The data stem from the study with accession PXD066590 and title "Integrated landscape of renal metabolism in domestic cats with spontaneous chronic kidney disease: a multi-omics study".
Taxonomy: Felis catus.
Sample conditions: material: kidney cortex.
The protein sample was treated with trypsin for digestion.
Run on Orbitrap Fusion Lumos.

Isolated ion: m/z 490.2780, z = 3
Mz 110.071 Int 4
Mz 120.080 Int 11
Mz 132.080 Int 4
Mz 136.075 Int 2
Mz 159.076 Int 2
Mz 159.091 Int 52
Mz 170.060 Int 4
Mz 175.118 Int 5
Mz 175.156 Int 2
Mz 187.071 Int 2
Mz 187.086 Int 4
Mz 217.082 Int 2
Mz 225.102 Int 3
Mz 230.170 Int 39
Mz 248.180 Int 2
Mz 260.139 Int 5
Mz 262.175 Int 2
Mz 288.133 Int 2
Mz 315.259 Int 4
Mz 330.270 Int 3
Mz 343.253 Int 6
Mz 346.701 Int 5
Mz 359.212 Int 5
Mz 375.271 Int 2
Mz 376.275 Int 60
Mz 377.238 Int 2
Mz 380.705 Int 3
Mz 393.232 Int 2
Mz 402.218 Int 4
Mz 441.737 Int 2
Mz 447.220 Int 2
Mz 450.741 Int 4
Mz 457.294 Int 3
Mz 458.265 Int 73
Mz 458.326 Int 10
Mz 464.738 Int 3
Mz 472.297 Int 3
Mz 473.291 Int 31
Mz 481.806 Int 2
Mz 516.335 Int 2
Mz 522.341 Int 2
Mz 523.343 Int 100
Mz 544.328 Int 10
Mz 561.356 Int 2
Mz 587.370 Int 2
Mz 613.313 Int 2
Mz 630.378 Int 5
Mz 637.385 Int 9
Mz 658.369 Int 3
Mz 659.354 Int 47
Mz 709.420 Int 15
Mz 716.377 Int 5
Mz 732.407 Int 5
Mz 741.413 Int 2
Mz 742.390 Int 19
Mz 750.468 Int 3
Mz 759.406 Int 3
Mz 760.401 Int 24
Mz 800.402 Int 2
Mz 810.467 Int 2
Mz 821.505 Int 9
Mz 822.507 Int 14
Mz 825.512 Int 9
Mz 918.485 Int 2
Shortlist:
  K[TMT6plex]DADTWFK[TMT6plex], probability 85%
  something unlisted, probability 15%
Calculated mass: 1467.8128 Da
Matched intensity: 66%
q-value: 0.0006
From protein: Protein S100 (S100A8, A0ABI7WQM1)
Neutral mass: 1467.812 Da
Annotated peaks:
376.28 y_1 +K[TMT6plex]
523.34 y_2 +F
262.18 y_2++
709.42 y_3 +W
810.47 y_4 +T
473.29 b_2 +K[TMT6plex]D
544.33 b_3 +A
659.35 b_4 +D
760.40 b_5 +T
380.71 b_5++
346.70 y_3-NH3++
742.39 b_5-H2O
464.74 b_6-H2O++
330.27 a_1
516.34 a_3
732.41 a_5
159.08 int(DA-CO)
187.07 int(DA)
217.08 int(DT)
260.14 int(TW-CO)
288.13 int(TW)
120.08 imm. F
159.09 imm. W
230.17 intact tag